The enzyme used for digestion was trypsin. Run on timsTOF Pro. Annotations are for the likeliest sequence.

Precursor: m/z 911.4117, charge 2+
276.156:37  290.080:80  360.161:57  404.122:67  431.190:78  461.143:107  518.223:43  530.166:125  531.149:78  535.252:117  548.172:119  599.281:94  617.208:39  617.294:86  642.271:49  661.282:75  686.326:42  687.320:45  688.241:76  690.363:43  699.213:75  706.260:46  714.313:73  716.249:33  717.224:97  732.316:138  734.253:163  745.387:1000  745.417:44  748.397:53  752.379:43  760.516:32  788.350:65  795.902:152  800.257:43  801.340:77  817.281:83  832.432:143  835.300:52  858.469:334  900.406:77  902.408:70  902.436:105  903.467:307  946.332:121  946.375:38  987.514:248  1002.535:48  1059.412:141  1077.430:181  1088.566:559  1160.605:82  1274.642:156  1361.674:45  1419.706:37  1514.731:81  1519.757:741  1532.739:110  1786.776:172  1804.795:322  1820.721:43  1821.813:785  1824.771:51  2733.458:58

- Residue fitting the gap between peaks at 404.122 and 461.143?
  Observed difference: 57.021. Matching residue: glycine (G). Residue mass: 57.021.

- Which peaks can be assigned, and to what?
  y2 (276.16), b2 (290.08), b3 (404.12), b4 (461.14), y4-NH3 (518.22), b5-H2O (530.17), b5-NH3 (531.15), y4 (535.25), b5 (548.17), PLC(+57.02)VE internal (599.28), a6 (706.26), b6-H2O (716.25), b6-NH3 (717.22), b6 (734.25), y6 (745.39), b7 (835.30), y7 (858.47), precursor-H2O²⁺ (902.41), b8-H2O (946.33), y8 (987.51), b9-H2O (1059.41), b9 (1077.43), y9 (1088.57), y10 (1274.64), y11 (1361.67), y13-H2O (1514.73), y13 (1532.74), precursor (1821.81)

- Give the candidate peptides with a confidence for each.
  1. C(+57.02)ENGSWTELPLC(+57.02)VEK, probability 99%